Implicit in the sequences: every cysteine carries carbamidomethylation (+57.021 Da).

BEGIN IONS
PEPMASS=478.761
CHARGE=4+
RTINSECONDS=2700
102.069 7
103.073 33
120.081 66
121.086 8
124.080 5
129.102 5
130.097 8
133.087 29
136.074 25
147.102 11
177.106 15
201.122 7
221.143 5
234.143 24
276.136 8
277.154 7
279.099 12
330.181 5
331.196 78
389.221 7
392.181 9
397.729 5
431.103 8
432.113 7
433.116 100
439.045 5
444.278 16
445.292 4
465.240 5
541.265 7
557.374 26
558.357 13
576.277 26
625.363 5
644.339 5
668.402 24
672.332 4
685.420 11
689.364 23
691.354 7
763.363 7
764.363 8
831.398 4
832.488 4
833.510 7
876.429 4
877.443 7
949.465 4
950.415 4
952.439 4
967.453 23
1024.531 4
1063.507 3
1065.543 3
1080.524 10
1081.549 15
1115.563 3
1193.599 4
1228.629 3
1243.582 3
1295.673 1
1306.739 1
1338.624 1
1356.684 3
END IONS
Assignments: 234.143 (y_2) | 331.196 (y_3) | 444.278 (y_4) | 557.374 (y_5) | 685.420 (y_6) | 832.488 (y_7) | 576.277 (b_5) | 689.364 (b_6) | 967.453 (b_8) | 1080.524 (b_9) | 129.102 (y_1-H2O) | 668.402 (y_6-NH3) | 672.332 (b_6-NH3) | 950.415 (b_8-NH3) | 1063.507 (b_9-NH3) | 1338.624 (b_11-NH3) | 177.106 (a_2) | 277.154 (IY internal) | 392.181 (IYD internal) | 120.081 (imm F) | 136.074 (imm Y) | 121.086 (imm F isotope)
Putative peptide: GFKDQIYDIFQLLPSK - confident
Mods: none; Monoisotopic mass: 1911.0142 Da; Cleavages seen: 9 of 15; Species: Cucumis melo; Neutral mass: 1911.015 Da

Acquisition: The sample material stems from Cucumis melo var. momordica. Sample conditions: material: phloem sap extracellular vesicles. The peptides result from digestion with trypsin. Instrument: TripleTOF 5600.